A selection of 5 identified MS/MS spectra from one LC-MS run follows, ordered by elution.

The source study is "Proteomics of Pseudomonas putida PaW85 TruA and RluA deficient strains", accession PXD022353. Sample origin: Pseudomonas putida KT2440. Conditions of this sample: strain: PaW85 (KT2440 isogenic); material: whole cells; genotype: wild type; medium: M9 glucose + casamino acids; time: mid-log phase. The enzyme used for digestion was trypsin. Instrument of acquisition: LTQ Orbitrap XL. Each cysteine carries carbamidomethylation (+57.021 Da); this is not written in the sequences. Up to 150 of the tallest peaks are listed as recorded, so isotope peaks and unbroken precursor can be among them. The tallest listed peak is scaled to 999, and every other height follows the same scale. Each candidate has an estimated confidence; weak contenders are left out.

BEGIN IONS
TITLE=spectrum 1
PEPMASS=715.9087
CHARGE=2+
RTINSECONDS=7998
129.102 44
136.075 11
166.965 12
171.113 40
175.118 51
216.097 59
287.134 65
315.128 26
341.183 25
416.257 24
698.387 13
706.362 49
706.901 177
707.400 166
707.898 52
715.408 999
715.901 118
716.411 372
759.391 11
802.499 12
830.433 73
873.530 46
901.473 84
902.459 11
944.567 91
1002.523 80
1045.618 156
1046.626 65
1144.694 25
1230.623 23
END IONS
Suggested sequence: QSAVTAACLLLRK
Confidence: 99%
Modified residues: only the fixed ones | Formula: C61H111N19O18S | Precursor error: -3.3 ppm | Precursor neutral mass: 1429.803 Da
Fragment matches:
- y1-H2O, 129.102
- internal-AV, 171.113
- b2, 216.097
- b3, 287.134
- p-H2O(2+), 706.901
- p-H2O(2+) 13C, 707.400
- p-H2O(2+) 13C2, 707.898
- y6, 802.499
- y7, 873.530
- y8, 944.567
- y9, 1045.618
- y9 13C, 1046.626
- y10, 1144.694
Probable co-eluting peptide: QADLTAADLDAAVR, 2+, precursor 715.37. Ions: y1 175.118, b3 315.128, y8 830.433, y9 901.473, y10 1002.523, y12 1230.623

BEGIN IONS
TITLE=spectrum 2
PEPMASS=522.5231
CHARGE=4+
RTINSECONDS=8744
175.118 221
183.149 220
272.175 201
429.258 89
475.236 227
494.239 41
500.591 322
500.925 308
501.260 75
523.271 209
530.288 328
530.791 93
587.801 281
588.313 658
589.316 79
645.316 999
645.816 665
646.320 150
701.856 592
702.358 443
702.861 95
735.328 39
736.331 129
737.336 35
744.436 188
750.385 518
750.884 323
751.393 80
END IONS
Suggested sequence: KMSAGIPLDDSDRAGWLVR
Confidence: 90%
Modified residues: none | Formula: C90H147N27O28S | Precursor error: +0.2 ppm | Precursor neutral mass: 2086.063 Da
Fragment matches:
- y1, 175.118
- y7(2+), 429.258
- b5, 475.236
- y13(3+), 500.591
- y13(3+) 13C, 500.925
- y13(3+) 13C2, 501.260
- y9(2+), 530.288
- y9(2+) 13C, 530.791
- y10(2+), 587.801
- b6, 588.313
- b6 13C, 589.316
- y11(2+), 645.316
- y11(2+) 13C, 645.816
- y11(2+) 13C2, 646.320
- y12(2+), 701.856
- y12(2+) 13C, 702.358
- y12(2+) 13C2, 702.861
- y13(2+), 750.385
- y13(2+) 13C, 750.884
- y13(2+) 13C2, 751.393

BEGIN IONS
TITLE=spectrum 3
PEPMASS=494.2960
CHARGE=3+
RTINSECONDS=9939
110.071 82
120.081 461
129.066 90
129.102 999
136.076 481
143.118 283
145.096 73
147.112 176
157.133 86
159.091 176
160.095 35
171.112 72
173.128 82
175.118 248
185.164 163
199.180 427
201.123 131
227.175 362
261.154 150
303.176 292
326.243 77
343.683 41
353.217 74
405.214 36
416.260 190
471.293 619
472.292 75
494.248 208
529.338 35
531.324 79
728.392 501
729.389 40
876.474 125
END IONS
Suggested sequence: LLVLGGSLGAEPLNK
Confidence: 90%
Modified residues: none | Formula: C67H117N17O20 | Precursor error: +0.1 ppm | Precursor neutral mass: 1479.866 Da
Fragment matches:
- y1-H2O, 129.102
- y1, 147.112
- a2, 199.180
- b2, 227.175
- y2, 261.154
- b3, 326.243
- y4, 471.293
- y4 13C, 472.292
- y7, 728.392
- y7 13C, 729.389

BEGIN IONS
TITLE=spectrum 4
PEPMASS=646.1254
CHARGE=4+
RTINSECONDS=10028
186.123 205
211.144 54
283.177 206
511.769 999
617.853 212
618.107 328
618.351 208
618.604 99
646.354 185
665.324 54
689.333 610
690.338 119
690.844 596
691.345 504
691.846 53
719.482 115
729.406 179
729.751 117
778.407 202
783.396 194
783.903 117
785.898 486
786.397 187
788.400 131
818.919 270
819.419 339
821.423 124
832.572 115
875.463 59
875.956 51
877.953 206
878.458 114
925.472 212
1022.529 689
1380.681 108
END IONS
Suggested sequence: LPGKPLLLIAGKPMVQHVWEQAR
Confidence: 90%
Modified residues: none | Formula: C120H197N33O28S | Precursor error: -0.1 ppm | Precursor neutral mass: 2580.472 Da
Fragment matches:
- b2, 211.144
- internal-PGK, 283.177
- y22(4+), 617.853
- y22(4+) 13C, 618.107
- y5, 689.333
- y5 13C, 690.338
- y11(2+), 690.844
- y11(2+) 13C, 691.345
- y11(2+) 13C2, 691.846
- b7, 719.482
- y19(3+), 729.406
- y13(2+), 783.396
- y13(2+) 13C, 783.903
- y6, 788.400
- y14(2+), 818.919
- y14(2+) 13C, 819.419
- b8, 832.572
- y15(2+), 875.463
- y7, 925.472
- y11, 1380.681

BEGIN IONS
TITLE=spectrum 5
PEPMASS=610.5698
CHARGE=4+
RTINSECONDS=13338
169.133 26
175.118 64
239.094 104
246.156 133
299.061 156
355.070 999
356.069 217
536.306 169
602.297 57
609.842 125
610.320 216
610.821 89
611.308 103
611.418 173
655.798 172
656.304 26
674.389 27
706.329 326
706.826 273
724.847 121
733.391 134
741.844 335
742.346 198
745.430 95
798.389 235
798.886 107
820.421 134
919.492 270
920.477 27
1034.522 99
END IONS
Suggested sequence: FSALALAAVLATGCSSVSKETEAR
Confidence: 90%
Modified residues: only the fixed ones | Formula: C104H175N29O36S | Precursor error: +1.1 ppm | Precursor neutral mass: 2438.250 Da
Fragment matches:
- y1, 175.118
- y2, 246.156
- y12(2+), 655.798
- y12(2+) 13C, 656.304
- b7, 674.389
- y13(2+), 706.329
- y13(2+) 13C, 706.826
- y6, 733.391
- y14(2+), 741.844
- y14(2+) 13C, 742.346
- b8, 745.430
- y15(2+), 798.389
- y15(2+) 13C, 798.886
- y7, 820.421
- y8, 919.492